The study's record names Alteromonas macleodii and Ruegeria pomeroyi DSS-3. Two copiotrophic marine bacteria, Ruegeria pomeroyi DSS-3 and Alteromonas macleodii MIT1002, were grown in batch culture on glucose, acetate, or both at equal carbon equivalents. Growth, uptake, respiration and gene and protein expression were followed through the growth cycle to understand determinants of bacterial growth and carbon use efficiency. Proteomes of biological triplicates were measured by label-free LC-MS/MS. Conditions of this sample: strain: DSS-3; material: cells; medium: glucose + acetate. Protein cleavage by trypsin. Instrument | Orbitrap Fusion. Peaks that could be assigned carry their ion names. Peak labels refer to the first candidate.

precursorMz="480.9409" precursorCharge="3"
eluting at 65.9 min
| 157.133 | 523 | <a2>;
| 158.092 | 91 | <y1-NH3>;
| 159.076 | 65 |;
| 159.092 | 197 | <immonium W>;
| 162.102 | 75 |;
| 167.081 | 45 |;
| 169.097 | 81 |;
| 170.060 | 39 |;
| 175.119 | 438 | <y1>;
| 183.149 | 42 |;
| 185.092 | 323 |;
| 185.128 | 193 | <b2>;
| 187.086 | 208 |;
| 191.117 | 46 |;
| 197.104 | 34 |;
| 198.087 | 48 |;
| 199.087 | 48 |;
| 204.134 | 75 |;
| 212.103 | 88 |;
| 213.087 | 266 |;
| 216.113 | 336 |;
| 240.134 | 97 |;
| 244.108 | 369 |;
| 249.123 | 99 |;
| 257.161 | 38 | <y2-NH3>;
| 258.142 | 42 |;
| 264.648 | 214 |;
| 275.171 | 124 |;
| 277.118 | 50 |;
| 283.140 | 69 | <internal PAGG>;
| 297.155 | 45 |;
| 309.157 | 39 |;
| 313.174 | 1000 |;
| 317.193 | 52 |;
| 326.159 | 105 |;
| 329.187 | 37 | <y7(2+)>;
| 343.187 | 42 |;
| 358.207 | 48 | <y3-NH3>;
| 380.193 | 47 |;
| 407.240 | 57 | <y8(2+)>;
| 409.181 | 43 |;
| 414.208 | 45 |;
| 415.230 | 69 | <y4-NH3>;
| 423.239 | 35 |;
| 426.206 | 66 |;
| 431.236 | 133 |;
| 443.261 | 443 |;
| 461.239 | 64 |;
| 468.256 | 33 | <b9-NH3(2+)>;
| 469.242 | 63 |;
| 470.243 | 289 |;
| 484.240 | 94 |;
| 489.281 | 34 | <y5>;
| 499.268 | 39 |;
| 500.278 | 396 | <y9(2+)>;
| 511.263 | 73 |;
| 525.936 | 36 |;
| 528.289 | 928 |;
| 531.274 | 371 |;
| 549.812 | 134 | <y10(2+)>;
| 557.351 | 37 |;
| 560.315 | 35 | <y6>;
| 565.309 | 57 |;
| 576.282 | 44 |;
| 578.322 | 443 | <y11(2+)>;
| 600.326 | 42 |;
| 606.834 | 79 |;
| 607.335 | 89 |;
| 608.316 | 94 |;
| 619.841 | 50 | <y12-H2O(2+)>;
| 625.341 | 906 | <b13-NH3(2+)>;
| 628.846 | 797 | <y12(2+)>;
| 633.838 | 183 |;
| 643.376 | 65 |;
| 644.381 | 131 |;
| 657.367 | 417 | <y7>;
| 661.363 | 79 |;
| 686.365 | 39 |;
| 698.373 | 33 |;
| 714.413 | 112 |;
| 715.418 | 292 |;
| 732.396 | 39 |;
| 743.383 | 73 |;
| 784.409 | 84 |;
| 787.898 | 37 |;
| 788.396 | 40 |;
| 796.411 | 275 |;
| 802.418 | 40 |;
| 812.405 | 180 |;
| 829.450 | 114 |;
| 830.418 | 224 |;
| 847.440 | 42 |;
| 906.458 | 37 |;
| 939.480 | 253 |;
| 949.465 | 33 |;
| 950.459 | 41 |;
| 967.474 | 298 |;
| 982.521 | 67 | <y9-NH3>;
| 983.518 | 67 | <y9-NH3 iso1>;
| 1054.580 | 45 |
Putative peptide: ALTGVWRPAGGTVR (99%)
PTMs: none
Formula: C64H105N21O17
Theoretical neutral mass: 1439.7997 Da
Error: +0.8 ppm
Intensity explained: 34%
Bond coverage: 9 of 13
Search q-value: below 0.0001
From protein: Type I secretion system ATPase (SPO3728, Q5LM36)
Protein positions: 379-392
Organism: Ruegeria pomeroyi
Neutral mass: 1439.801 Da
Apparently also in the isolation window: IPDPGDRFLGSHPPNAAR/4 at m/z 480.00, with y3 (317.193), y4 (431.236), y5 (528.289), y9 (906.458)